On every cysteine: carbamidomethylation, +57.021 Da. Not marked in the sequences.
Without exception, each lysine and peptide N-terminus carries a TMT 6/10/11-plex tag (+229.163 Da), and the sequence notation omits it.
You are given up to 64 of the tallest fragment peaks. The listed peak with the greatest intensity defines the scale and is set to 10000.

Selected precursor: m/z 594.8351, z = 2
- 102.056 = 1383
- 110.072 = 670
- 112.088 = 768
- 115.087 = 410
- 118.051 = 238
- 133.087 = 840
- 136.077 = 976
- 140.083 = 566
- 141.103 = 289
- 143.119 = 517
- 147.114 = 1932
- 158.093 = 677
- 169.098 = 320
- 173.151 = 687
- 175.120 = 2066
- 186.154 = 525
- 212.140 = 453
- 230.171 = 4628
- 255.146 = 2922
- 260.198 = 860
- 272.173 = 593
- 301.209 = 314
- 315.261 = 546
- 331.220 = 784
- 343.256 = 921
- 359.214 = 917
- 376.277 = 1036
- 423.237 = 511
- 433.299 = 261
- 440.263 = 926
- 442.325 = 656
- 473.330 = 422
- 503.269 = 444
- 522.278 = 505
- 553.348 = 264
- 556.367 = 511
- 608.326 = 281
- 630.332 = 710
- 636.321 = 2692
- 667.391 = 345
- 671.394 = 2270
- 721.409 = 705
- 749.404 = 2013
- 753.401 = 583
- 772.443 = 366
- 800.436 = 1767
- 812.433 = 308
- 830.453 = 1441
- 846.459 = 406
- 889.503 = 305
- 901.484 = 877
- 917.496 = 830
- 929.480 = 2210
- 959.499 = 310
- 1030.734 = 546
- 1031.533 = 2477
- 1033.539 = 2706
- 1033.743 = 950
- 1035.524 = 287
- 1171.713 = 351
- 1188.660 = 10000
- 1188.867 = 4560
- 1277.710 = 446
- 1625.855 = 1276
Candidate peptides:
#1 Q(+0.98)YNLPAPR: very strong, 99%
Molecular formula: C51[13C]4H86N13[15N]O15
Theoretical neutral mass: 1187.6502 Da
Precursor error: +4.6 ppm
Cleavages seen: 7 of 7
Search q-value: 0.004
Protein's organism: Cupriavidus necator
Neutral mass: 1187.656 Da
Stretches of unproven order: none
Ions assigned:
y(1)	175.120
y(2)	272.173
y(4)	440.263
y(5)	553.348
y(6)	667.391
y(7)	830.453
b(1)	359.214
b(2)	522.278
b(3)	636.321
b(4)	749.404
b(5)	846.459
b(6)	917.496
y(1)-NH3	158.093
y(2)-NH3	255.146
y(4)-NH3	423.237
a(1)	331.220
a(3)	608.326
a(4)	721.409
a(6)	889.503
precursor	1188.660
Imm-R-NH3	112.088
Imm-Y	136.077
cleaved tag	230.171

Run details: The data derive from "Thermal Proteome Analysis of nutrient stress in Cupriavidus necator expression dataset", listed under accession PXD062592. The sample derives from Cupriavidus necator H16. The sample: strain: H16; material: cells. The peptides result from digestion with trypsin. Source instrument: Q Exactive. Peaks come from MaxQuant's processed lists, in which most multiply charged fragments are given as 1+.